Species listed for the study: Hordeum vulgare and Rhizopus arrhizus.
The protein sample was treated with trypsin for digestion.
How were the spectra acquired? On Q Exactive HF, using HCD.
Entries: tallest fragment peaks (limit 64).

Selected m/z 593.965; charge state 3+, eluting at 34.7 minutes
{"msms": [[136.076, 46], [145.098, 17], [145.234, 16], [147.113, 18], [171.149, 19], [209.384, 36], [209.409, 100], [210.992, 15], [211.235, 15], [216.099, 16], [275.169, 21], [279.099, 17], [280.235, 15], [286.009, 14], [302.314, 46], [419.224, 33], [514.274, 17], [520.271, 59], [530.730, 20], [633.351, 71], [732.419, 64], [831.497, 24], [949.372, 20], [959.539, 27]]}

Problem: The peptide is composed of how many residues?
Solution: Residues: 17.

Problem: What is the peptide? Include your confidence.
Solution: YDADENIGAVVITGSQK 0.99

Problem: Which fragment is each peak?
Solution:
mz,ion
147.113,y1
275.169,y2
419.224,y4
520.271,y5
633.351,y6
732.419,y7
831.497,y8
959.539,y10
279.099,b2
949.372,b9
216.099,int. SQ
136.076,Y immonium